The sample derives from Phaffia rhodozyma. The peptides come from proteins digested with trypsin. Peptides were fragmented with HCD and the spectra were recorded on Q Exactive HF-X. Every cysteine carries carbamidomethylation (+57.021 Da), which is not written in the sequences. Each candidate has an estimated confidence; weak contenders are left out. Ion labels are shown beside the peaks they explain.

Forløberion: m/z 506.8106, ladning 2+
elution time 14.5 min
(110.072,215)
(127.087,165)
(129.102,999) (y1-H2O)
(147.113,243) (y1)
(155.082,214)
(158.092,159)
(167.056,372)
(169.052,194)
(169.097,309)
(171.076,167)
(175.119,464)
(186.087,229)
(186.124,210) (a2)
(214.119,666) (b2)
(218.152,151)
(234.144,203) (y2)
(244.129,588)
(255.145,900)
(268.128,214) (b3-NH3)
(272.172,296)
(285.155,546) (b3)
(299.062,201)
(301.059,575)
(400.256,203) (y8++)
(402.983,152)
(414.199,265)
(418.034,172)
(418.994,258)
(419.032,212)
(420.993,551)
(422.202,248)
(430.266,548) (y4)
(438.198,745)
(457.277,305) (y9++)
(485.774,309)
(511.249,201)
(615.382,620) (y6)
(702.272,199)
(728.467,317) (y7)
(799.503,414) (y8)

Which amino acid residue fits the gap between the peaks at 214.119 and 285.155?
Gap: 71.036 | Match: alanine (A) | Residue mass: 71.037

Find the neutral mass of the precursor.
Multiplying (m/z − 1.00728) by 2 gives a neutral mass of 1011.607 Da.

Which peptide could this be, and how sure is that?
VNALGKPVSK (prob. 0.99)

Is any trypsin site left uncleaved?
Zero missed sites.

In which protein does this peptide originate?
UV excision repair protein RAD23 (A0A0F7SH83), residues 32 to 41.

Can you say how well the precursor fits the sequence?
m/z (calc) = 506.8111; error = -1.0 ppm.